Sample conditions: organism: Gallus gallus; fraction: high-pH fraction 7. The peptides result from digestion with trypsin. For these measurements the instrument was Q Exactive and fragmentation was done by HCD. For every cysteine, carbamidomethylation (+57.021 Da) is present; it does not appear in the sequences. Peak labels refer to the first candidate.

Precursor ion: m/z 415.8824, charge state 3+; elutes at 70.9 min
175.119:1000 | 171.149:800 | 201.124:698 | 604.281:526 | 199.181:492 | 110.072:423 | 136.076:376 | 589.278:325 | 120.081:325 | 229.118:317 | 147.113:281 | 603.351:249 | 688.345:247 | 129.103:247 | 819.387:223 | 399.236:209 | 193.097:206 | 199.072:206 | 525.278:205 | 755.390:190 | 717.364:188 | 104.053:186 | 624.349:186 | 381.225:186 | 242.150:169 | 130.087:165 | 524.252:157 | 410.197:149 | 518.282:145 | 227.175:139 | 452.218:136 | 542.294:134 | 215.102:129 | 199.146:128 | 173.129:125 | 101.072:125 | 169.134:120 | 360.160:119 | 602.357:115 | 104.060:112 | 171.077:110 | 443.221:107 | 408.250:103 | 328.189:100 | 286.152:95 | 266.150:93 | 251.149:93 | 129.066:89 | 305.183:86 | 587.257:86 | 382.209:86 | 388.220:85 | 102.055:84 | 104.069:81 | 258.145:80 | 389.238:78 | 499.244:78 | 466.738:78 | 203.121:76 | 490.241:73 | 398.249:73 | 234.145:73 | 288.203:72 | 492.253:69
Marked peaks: y1 147.11 | y2 234.15 | y3 305.18 | y4 452.22 | y5 589.28 | y6 688.35 | y7 819.39 | y7^2 410.20 | y8^2 466.74 | y9^2 524.25 | b2 199.15 | y1-H2O 129.10 | y1-NH3 130.09 | y4-CH4SO 388.22 | y5-CH4SO 525.28 | y6-CH4SO 624.35 | y7-CH4SO 755.39 | y9-CH4SO^2 492.25 | a2 171.15 | internal-VDL 328.19 | internal-DLM 360.16 | immonium M 104.05 | immonium H 110.07
Peptide matches:
#1 VVDLMVHM(+15.99)ASK (prob. 99%)
Mods: oxidation on M8
Molecular formula: C53H92N14O16S2
Theoretical neutral mass: 1244.6257 Da
Precursor mass error: -0.3 ppm
Backbone bonds with an ion: 9 of 10
Order taken from the database: none